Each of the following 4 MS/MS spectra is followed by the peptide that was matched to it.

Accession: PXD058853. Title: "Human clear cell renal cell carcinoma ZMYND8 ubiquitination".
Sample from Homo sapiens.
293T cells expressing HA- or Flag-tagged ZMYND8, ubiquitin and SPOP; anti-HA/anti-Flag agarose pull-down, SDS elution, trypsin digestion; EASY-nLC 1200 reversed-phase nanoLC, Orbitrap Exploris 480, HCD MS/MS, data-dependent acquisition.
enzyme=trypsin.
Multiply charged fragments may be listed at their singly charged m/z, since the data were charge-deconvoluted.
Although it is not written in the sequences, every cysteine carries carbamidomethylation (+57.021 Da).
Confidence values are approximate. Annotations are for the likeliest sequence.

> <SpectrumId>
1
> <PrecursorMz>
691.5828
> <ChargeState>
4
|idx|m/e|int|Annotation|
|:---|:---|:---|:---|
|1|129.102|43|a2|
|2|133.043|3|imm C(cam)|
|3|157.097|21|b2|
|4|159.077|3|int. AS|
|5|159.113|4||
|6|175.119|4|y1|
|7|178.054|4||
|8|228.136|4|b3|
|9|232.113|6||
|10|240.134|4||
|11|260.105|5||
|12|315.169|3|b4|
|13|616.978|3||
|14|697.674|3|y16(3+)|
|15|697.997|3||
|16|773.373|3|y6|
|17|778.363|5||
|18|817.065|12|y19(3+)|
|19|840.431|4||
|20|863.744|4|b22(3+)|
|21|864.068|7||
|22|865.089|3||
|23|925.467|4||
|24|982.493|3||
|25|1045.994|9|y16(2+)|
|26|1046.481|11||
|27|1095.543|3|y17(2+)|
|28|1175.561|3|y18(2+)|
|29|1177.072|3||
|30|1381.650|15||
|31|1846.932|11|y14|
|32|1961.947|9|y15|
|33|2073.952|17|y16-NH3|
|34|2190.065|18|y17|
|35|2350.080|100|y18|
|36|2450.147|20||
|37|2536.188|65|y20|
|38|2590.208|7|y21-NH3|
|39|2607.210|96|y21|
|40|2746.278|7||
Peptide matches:
1) GVASVCVEDWNNRKEFVCTVTHR - high
Error: +0.1 ppm | Matched intensity: 80% | Stretches of unproven order: G1-V2, W10-V17, C18-H22

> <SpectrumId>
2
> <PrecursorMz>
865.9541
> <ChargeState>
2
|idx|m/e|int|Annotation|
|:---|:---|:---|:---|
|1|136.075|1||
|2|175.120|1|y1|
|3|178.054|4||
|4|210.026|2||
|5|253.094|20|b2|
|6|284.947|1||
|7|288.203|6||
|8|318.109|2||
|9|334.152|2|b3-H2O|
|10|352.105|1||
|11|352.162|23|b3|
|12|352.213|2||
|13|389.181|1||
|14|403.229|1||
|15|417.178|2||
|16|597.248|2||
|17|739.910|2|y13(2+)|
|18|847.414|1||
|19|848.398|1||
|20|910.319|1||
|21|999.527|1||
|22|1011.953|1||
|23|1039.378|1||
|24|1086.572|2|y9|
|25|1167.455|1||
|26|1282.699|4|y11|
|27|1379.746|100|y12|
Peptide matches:
1) DHVPPVSLVCQNIPR - high
Error: +0.2 ppm | Matched intensity: 82% | Protein: Large subunit GTPase 1 homolog (LSG1, Q9H089) | Position in protein: 466-480 | Species: Homo sapiens | Stretches of unproven order: D1-H2, P5-V6, S7-P14

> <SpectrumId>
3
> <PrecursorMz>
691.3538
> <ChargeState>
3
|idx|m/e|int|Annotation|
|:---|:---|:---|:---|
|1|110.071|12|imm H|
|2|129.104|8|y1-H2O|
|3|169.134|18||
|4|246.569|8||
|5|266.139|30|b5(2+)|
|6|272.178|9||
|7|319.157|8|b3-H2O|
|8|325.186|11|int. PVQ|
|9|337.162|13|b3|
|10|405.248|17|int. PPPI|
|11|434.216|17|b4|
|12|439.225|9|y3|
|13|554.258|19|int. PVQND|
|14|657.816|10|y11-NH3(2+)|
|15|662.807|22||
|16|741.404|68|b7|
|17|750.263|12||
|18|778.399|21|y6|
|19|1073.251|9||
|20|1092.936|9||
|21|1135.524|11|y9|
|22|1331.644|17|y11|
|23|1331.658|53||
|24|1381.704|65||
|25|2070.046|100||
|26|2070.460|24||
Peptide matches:
1) HAQPPPIPVQNDPELYEK - high
Error: +1.0 ppm | Matched intensity: 45% | Protein: SR-related and CTD-associated factor 8 (SCAF8, Q9UPN6) | Position in protein: 1222-1239 | Species: Homo sapiens | Stretches of unproven order: H1-Q3, P6-I7, P8-V9, Q10-D12, P13-L15, Y16-K18

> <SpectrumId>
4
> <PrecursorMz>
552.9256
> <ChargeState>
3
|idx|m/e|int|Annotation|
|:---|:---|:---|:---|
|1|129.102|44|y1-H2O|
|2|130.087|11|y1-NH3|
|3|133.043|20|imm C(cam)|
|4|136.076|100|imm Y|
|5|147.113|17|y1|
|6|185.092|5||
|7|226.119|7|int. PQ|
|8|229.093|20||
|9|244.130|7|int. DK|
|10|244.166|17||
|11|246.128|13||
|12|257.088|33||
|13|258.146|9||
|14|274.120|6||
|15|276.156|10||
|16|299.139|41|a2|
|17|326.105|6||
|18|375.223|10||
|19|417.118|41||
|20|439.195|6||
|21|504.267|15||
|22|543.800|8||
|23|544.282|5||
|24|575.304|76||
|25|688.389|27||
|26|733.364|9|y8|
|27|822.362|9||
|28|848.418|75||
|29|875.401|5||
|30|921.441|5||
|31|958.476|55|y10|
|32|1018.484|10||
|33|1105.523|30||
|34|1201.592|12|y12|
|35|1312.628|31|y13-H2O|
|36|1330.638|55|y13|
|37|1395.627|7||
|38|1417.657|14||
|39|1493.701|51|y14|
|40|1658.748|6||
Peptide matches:
1) YYEDKPQGGACAGLK - very high
Error: -3.8 ppm | Matched intensity: 50% | Protein: Cytochrome c oxidase assembly factor 5 (COA5, Q86WW8) | Position in protein: 4-18 | Species: Homo sapiens | Stretches of unproven order: D4-K5, P6-Q7, G8-L14